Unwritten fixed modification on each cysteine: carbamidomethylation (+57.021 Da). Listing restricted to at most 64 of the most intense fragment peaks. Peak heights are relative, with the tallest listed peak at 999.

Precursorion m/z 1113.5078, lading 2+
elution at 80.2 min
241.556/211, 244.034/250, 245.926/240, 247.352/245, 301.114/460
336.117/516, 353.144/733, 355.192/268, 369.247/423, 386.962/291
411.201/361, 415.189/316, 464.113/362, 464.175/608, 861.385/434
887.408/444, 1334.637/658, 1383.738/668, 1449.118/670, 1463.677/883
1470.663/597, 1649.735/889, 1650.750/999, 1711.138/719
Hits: {"YGDQLWESNDAYYDFLVK": "probable"}
Formula: C104H140N22O33; Error: +2.6 ppm; Bond coverage: 3 of 17; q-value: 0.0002; From protein: phosphoadenylyl-sulfate reductase (thioredoxin) (MET16, Q5A0Z0); Protein positions: 115-132; Measured neutral mass: 2225.001 Da; Order not shown by the fragments: Y1-D3, W6-K18
Identified fragments:
241.556/211 "unknown", 244.034/250 "unknown", 245.926/240 "unknown", 247.352/245 "unknown", 301.114/460 "GDQ internal"
336.117/516 "b3", 353.144/733 "unknown", 355.192/268 "unknown", 369.247/423 "unknown", 386.962/291 "unknown"
411.201/361 "unknown", 415.189/316 "unknown", 464.113/362 "unknown", 464.175/608 "b4", 861.385/434 "unknown"
887.408/444 "unknown", 1334.637/658 "unknown", 1383.738/668 "unknown", 1449.118/670 "unknown", 1463.677/883 "unknown"
1470.663/597 "unknown", 1649.735/889 "y13", 1650.750/999 "y13+i", 1711.138/719 "unknown"

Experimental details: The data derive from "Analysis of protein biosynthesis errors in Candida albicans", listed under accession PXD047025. Sample origin: Candida albicans. The study develops mass spectrometry and bioinformatics pipelines to detect low-level amino acid misincorporation across the Candida albicans proteome. It compares a wild-type strain with an engineered strain that misincorporates leucine at high levels at CUG codons. Each lysate was split into 8 gel fractions, and the fractions were reinjected using exclusion lists. Experimental condition: strain: T0; genotype: wild type; material: cells; medium: YPD; time: exponential phase (OD 1.0-1.5). Proteolysis was carried out with trypsin. Measured on Q Exactive.